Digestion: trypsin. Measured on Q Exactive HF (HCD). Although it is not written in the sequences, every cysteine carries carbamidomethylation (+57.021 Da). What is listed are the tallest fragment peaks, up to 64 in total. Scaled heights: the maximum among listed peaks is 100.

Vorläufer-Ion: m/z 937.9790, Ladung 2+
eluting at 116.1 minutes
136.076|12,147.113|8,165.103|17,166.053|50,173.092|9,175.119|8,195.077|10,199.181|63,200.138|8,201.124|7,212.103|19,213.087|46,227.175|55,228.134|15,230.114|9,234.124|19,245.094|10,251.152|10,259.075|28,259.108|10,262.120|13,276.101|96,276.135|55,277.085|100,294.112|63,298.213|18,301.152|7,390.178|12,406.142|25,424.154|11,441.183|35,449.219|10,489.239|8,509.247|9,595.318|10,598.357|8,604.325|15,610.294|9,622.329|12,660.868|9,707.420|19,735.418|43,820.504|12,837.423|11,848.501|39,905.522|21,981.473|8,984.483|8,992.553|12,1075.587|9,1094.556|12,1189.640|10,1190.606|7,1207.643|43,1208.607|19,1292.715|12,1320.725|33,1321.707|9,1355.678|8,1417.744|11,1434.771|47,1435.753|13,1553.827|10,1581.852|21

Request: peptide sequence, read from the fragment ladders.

In neutral form, the 2+ precursor at m/z 937.9790 has a mass of 1873.943 Da.

y ladder (C-terminus first), start = water + proton (19.018):
y1 166.053: +147.035 = M(+15.99)
y2 294.112: +128.059 = Q
y3 441.183: +147.071 = F
Taking the last y ion from MH+ leaves 1433.77 = residues left unassigned

b series, reading in from the N-terminus, initial value a proton (1.007):
b2 227.175: +226.168 = a mass that would fit L/I + L/I
b3 298.213: +71.038 = A
b? 598.357: +300.144 = residues left unassigned
b? 735.418: +137.061 = H
b? 848.501: +113.083 = L/I
b? 905.522: +57.021 = G
b? 992.553: +87.031 = S
b? 1207.643: +215.090 = a gap that fits N + T, or Q + S (order open)
b? 1320.725: +113.082 = L/I
b? 1434.771: +114.046 = N
b? 1581.852: +147.081 = F
MH+ minus water minus the last b ion: 275.09 = a gap that fits M(+15.99) + Q (order open)

These steps get as far as <gap 226.168>A<gap 300.144>HLGS<gap 215.090>LNFQM[+15.9949], leaving the gaps open. L = Leu or Ile.

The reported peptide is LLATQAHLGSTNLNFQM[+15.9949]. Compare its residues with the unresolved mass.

The gap of 226.168 is LL, calculated 226.168.
The gap of 300.144 is TQA, calculated 300.143.
The gap of 215.090 is TN, calculated 215.091.
Its calculated mass is 1873.936 Da, and the precursor gives 1873.943.

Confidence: very strong
Peak labels: 166.05 (y1) | 294.11 (y2) | 441.18 (y3) | 227.18 (b2) | 298.21 (b3) | 598.36 (b6) | 735.42 (b7) | 848.50 (b8) | 905.52 (b9) | 992.55 (b10) | 1207.64 (b12) | 604.33 (b12^2+) | 1320.73 (b13) | 660.87 (b13^2+) | 1434.77 (b14) | 1581.85 (b15) | 230.11 (y2-CH4SO) | 276.10 (y2-H2O) | 277.09 (y2-NH3) | 424.15 (y3-NH3) | 1075.59 (b11-H2O) | 1189.64 (b12-H2O) | 595.32 (b12-H2O^2+) | 1417.74 (b14-NH3) | 199.18 (a2) | 707.42 (a7) | 820.50 (a8) | 173.09 (AT internal) | 200.14 (NL-CO internal) | 228.13 (NL internal) | 234.12 (NF-CO internal) | 251.15 (HL internal) | 262.12 (NF internal) | 276.14 (FQ internal) | 301.15 (ATQ internal) | 390.18 (NFQ internal)